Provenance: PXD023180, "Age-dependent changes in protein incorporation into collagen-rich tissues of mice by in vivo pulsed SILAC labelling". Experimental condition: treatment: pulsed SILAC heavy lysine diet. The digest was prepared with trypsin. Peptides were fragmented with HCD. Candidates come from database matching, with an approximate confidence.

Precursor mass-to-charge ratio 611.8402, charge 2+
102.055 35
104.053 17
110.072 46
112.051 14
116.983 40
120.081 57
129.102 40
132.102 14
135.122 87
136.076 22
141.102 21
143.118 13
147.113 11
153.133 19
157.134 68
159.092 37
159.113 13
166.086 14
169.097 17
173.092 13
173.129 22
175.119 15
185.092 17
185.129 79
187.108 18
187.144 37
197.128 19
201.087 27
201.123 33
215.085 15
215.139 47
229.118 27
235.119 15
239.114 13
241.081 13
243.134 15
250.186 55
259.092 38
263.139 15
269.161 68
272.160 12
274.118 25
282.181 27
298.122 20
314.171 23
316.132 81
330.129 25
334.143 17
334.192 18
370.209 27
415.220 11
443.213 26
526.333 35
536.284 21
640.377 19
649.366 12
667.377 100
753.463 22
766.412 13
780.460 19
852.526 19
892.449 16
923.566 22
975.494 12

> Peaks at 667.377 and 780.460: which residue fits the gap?
The separation is 113.083, consistent with leucine or isoleucine (L/I) at residue mass 113.084.

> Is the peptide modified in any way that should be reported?
Nope.

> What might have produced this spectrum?
LAEELPSLTHL (confidence 0.99)

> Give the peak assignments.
[(102.055, "E immonium"), (110.072, "H immonium"), (132.102, "y1"), (157.134, "a2"), (185.129, "b2"), (269.161, "y2"), (314.171, "b3"), (330.129, "int AEE"), (334.192, "y6++"), (370.209, "y3"), (415.220, "a4"), (443.213, "b4"), (536.284, "int PSLTH"), (649.366, "y6-H2O"), (667.377, "y6"), (780.460, "y7")]

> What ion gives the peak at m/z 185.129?
For m/z 185.129, the assignment is b2: the first 2 residues (LA), charge 1+.

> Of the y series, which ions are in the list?
y1, y2, y3, y6 and y7.